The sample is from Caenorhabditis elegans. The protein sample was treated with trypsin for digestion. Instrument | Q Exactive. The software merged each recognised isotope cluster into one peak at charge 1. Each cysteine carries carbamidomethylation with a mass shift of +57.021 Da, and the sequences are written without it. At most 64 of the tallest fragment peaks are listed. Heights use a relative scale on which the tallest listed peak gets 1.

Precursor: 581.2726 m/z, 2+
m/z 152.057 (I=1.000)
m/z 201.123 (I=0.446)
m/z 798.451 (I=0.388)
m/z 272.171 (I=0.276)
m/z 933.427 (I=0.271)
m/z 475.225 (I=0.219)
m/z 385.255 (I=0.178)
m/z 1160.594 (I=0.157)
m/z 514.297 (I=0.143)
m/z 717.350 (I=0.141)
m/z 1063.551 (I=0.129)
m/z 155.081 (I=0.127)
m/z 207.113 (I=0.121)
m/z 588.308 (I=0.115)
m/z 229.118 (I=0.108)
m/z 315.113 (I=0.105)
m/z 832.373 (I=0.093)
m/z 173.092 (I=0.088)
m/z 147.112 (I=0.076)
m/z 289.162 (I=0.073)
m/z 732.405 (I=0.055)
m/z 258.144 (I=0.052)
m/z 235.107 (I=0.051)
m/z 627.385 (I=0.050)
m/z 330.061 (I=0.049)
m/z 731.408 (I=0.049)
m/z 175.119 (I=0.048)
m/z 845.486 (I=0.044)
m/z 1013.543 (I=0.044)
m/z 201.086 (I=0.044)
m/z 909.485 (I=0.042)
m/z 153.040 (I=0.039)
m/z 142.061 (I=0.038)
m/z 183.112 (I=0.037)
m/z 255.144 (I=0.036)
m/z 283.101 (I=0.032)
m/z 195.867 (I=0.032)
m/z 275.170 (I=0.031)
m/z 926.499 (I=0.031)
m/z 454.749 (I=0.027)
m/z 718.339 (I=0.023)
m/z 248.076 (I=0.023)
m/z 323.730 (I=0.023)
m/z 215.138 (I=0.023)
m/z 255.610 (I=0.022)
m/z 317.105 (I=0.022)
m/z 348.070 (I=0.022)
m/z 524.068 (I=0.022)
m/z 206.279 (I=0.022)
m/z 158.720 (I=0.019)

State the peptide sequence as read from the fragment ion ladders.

With m/z 581.2726 and charge 2+, the precursor has a neutral mass of 1160.531 Da.

Series: y; read from: C-terminus; start: water plus a proton (19.018):
y1 175.119: +156.101 = R
y ion 289.162: +114.043 = a gap consistent with N, or G + G
y ion 475.225: +186.063 = possibly W, or A + D, or E + G (order not shown)
y ion 588.308: +113.083 = L/I
y ion 717.350: +129.042 = a gap consistent with E
y ion 832.373: +115.023 = D
y ion 933.427: +101.054 = T
Spacing between the final y ion and MH+: 228.11 = possibly D + L/I, or E + V, or M + P (order not shown)

Sequence with mass gaps: <228.11>TD<129.042>L<186.063><114.043>R. L = Leu or Ile.

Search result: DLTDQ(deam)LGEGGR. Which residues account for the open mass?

228.11 Da is DL, whose residues add up to 228.111.
129.042 Da is Q(deam), whose residues add up to 129.043.
186.063 Da is GE, whose residues add up to 186.064.
114.043 Da is GG, whose residues add up to 114.043.
Whole peptide: calculated 1160.531 Da, measured 1160.531.

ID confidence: 0.99
Fragment annotation:
m/z 175.119: y1
m/z 201.123: a2
m/z 229.118: b2
m/z 289.162: y3
m/z 475.225: y5
m/z 588.308: y6
m/z 717.350: y7
m/z 832.373: y8
m/z 933.427: y9